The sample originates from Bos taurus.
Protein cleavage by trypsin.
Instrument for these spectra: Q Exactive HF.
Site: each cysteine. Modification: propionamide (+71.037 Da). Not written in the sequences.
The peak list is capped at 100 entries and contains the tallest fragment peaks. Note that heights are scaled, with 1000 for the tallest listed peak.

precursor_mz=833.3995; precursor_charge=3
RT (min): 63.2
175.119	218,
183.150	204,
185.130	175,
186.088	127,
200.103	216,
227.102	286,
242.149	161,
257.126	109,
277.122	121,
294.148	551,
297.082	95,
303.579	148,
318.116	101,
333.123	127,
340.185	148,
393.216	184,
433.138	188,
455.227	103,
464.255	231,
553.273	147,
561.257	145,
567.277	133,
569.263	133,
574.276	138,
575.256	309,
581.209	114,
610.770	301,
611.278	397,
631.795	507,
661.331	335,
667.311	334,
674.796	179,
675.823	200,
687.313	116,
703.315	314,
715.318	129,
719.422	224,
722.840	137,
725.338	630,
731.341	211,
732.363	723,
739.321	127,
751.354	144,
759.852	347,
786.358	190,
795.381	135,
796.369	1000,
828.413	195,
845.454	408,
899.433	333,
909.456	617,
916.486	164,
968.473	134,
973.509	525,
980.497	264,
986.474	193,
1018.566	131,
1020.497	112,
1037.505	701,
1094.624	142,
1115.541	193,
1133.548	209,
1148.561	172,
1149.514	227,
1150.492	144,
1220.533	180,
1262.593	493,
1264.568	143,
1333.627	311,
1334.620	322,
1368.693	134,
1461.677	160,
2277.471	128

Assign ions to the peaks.
y2 +M[Oxidation]K	294.148
y3 +V	393.216
y4 +A	464.255
y5 +M[Oxidation]	611.278
y6 +N	725.338
y7 +A	796.369
y8 +L	909.456
y8++	455.227
y9 +A	980.497
y10 +G	1037.505
b3 +LPE	340.185
b7	828.413
b8 +A	899.433
b9 +S	986.474
b10 +F	1133.548
b10++	567.277
b11 +E	1262.593
b11++	631.795
b12 +A	1333.627
b12++	667.311
b13 +Q	1461.677
b13++	731.341
b14++ +G	759.852
b15++ +A	795.381
y2-NH3	277.122
y6-CH4SO	661.331
y8-CH4SO	845.454
y9-CH4SO	916.486
y10-CH4SO	973.509
y10-NH3	1020.497
y11-NH3	1148.561
b9-H2O	968.473
b10-H2O	1115.541
b13-NH3++	722.840
b14-NH3++	751.354
b15-H2O++	786.358
a2	183.150
int. AL	185.130
int. QG	186.088
int. AQ	200.103
int. PE	227.102
int. GAL	242.149
int. AQG	257.126
int. ANM[Oxidation]	333.123
int. PEFGHF	715.318
b12 isotope	1334.620

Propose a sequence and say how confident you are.
1. LPEFGHFASFEAQGALANM[Oxidation]AVM[Oxidation]K | 99%

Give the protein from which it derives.
Major histocompatibility complex, class II, DR alpha (BOLA-DRA, F6QPB9), residues 87 to 109; number of other genes with the same peptide: 1.

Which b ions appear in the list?
b3, b7, b8, b9, b10, b11, b12, b13, b14 and b15.